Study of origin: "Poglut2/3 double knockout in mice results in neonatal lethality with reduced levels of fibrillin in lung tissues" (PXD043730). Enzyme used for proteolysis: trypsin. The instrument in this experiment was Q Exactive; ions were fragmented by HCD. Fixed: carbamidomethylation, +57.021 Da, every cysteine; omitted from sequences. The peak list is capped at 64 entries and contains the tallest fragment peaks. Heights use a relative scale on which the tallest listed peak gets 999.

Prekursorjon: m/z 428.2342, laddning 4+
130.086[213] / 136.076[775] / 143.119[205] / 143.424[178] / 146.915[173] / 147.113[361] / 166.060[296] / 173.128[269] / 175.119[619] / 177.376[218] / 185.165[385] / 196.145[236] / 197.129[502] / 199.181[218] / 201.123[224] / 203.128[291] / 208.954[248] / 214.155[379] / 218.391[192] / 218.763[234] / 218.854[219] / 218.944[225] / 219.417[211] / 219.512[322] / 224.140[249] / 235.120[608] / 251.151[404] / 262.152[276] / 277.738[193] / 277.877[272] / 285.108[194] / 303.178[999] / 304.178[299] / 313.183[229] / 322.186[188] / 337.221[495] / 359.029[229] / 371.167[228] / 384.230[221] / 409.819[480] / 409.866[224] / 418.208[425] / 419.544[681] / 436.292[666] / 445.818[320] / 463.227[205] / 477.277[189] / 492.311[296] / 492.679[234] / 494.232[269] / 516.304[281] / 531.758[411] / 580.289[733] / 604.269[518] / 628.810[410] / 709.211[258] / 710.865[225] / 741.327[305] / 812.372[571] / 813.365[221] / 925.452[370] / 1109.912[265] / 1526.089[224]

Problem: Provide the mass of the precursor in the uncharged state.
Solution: Computed: 1708.908 Da. Method: (m/z − 1.00728) × 4.

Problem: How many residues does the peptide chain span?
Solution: It contains 16 residues.

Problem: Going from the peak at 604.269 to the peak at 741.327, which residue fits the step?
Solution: The gap amounts to 137.058; the matching residue is histidine (H) at residue mass 137.059.

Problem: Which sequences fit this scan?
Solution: QLIVPPHLAHGEN[Deamidated]GAR (99%)

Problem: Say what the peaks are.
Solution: 175.119 y1, 197.129 int VP, 214.155 a2, 224.140 b2-18, 235.120 int PH, 251.151 int HL, 303.178 y3, 322.186 int HLA, 337.221 b3-18, 371.167 y7^2, 384.230 b7-18^2, 418.208 y4, 419.544 y12^3, 436.292 b4-18, 463.227 y9^2, 531.758 y10^2, 580.289 y11^2, 604.269 y6, 628.810 y12^2, 741.327 y7, 812.372 y8, 925.452 y9

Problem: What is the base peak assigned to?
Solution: m/z 303.178 is identified as y3, representing the last 3 residues (GAR), charge 1+.

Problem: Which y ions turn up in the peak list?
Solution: y1, y3, y4, y6, y7, y8, y9, y10, y11 and y12.

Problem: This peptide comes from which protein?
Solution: Peptidyl-prolyl cis-trans isomerase FKBP10 (Fkbp10, Q61576), residues 452 to 467.

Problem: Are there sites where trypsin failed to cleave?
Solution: Missed cleavages: none.